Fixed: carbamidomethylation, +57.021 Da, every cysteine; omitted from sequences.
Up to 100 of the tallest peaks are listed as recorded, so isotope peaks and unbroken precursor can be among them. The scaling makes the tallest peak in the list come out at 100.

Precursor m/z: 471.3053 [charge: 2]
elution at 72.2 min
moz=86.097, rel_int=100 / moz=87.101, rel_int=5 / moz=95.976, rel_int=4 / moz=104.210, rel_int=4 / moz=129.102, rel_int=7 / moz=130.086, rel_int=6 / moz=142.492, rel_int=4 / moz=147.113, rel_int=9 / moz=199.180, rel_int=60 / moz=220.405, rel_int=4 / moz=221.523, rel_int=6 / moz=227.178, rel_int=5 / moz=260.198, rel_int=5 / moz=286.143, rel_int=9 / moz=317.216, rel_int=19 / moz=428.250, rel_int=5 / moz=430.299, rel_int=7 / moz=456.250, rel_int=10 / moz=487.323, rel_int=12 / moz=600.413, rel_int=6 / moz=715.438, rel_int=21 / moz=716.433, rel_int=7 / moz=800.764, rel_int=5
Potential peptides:
  LIDLGLGLK, 99%
PTMs: none
Precursor error: +0.3 ppm
Explained intensity: 82%
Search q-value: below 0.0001
From protein: DNA-directed RNA polymerase subunit alpha (rpoA, Q04ML1)
Measured neutral mass: 940.596 Da
Order not fixed by the main ion series: none
Identified fragments: 147.113: y1; 260.198: y2; 317.216: y3; 430.299: y4; 487.323: y5; 600.413: y6; 715.438: y7; 227.178: b2; 129.102: y1-H2O; 130.086: y1-NH3; 199.180: a2; 86.097: immonium L/I; 87.101: immonium L/I isotope

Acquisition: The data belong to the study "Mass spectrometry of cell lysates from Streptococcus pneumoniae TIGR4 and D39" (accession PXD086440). Organisms in this study: Streptococcus pneumoniae TIGR4 and Streptococcus pneumoniae D39. Cell lysates of Streptococcus pneumoniae strains TIGR4, a TIGR4 prp deletion mutant and D39 were fractionated by size-exclusion chromatography to identify an unknown protease. Protein bands from SDS-PAGE of the collected fractions were excised and identified by LC-MS/MS. Conditions of this sample: strain: D39; genotype: wild type; material: cell lysate; extract: size-exclusion fractions 4-5, >10 kDa, SDS-PAGE band. Enzymatic digestion was performed using trypsin. The data come from Q Exactive HF.